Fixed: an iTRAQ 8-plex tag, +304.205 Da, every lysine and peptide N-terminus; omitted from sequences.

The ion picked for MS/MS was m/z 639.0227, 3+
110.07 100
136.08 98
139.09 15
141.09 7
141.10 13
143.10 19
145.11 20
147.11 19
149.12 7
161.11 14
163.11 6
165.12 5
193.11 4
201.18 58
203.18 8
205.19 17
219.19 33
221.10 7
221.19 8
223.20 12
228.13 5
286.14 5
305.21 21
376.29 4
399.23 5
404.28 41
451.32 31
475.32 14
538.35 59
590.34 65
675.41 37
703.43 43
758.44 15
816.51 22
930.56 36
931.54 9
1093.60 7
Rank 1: VADLLNYM(ox)HSK 99%
Formula: C71[13C]14H139N21[15N]2O24S
Theoretical neutral mass: 1914.0494 Da
Cleavages seen: 10 of 10
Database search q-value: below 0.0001
Measured neutral mass: 1914.046 Da
Residues whose order the peaks leave open: none
Identified fragments:
110.07 100 H immonium
136.08 98 Y immonium
139.09 15 none
141.09 7 none
141.10 13 none
143.10 19 none
145.11 20 none
147.11 19 none
149.12 7 none
161.11 14 none
163.11 6 none
165.12 5 none
193.11 4 none
201.18 58 none
203.18 8 none
205.19 17 none
219.19 33 none
221.10 7 none
221.19 8 none
223.20 12 none
228.13 5 int LN
286.14 5 none
305.21 21 tag ion
376.29 4 a1
399.23 5 none
404.28 41 b1
451.32 31 y1
475.32 14 b2
538.35 59 y2
590.34 65 b3
675.41 37 y3
703.43 43 b4
758.44 15 y4-CH4SO
816.51 22 b5
930.56 36 b6
931.54 9 none
1093.60 7 b7

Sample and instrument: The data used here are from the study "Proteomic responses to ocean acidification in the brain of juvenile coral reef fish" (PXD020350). Taxon: Acanthochromis polyacanthus. Sample details: material: whole brain; time: juvenile, 5 weeks old; extract: protein, tryptic peptides, SCX fractionated; mixed channels: control and elevated CO2 (short-term, long-term, inter-generational) for sensitive and tolerant parental phenotypes. Digestion of the proteins employed trypsin. Instrument used: Q Exactive HF.